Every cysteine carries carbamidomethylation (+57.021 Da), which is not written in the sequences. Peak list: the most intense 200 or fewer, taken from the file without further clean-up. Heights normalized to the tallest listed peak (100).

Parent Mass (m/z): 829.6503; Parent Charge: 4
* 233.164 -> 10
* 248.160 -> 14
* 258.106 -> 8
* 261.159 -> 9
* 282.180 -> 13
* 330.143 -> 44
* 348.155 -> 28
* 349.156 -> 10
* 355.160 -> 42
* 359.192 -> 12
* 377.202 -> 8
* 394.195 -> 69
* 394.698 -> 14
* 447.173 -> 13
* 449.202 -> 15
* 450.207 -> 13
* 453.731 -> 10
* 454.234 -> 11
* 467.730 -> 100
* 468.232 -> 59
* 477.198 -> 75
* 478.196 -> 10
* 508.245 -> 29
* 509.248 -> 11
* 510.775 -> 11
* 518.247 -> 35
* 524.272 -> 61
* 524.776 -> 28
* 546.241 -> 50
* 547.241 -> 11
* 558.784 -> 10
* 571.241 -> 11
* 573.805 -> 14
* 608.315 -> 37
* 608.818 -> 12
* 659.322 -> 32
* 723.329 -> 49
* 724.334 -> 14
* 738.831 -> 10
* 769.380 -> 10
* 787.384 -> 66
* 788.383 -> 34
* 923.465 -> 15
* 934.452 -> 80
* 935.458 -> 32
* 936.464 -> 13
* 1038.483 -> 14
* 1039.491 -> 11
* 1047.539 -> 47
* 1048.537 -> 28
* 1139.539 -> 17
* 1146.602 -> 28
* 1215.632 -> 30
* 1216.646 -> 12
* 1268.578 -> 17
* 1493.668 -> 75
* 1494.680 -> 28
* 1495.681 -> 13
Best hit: GHDHVLQFLVSIPSYEPQETDSLSQMETK
Confidence: 0.99
Molecular formula: C145H223N37O50S | Calculated monoisotopic mass: 3314.5765 Da | Intensity explained: 92% | Bonds covered: 16 of 28 | Protein: Periplakin (PPL, O60437) | Position in protein: 738-766 | Observed mass: 3314.572 Da
Fragment matches:
467.730 → b8²⁺
934.452 → b8
1493.668 → y13
477.198 → internal PSYE
394.195 → b7²⁺
787.384 → b7
524.272 → b9²⁺
468.232 → b8²⁺ M+1
546.241 → b5
723.329 → y6
1047.539 → b9
330.143 → internal PSY-H2O
355.160 → internal EPQ
608.315 → b16³⁺
518.247 → a5
788.383 → b7 M+1
659.322 → b6
935.458 → b8 M+1
1215.632 → b11-H2O
508.245 → y4
348.155 → internal PSY
1048.537 → b9 M+1
1494.680 → y13 M+1
1146.602 → b10
524.776 → b9²⁺ M+1
1139.539 → y10
1268.578 → y11
923.465 → y8
724.334 → y6 M+1
394.698 → b7²⁺ M+1
248.160 → y2
573.805 → b10²⁺
1038.483 → y9
936.464 → b8 M+2
1495.681 → y13 M+2
447.173 → b4
359.192 → y3-H2O
509.248 → y4 M+1
1039.491 → y9 M+1
547.241 → b5 M+1
769.380 → b7-H2O
233.164 → internal FL-CO
738.831 → y13-NH3²⁺
349.156 → internal PSY M+1
261.159 → internal FL
377.202 → y3
258.106 → internal QE

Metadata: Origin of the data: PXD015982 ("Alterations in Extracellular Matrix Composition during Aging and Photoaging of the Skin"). Sample: Homo sapiens. Conditions of this sample: material: skin, forearm (sun-exposed). Proteins were digested with trypsin. Mass spectrometer used: LTQ Orbitrap Velos.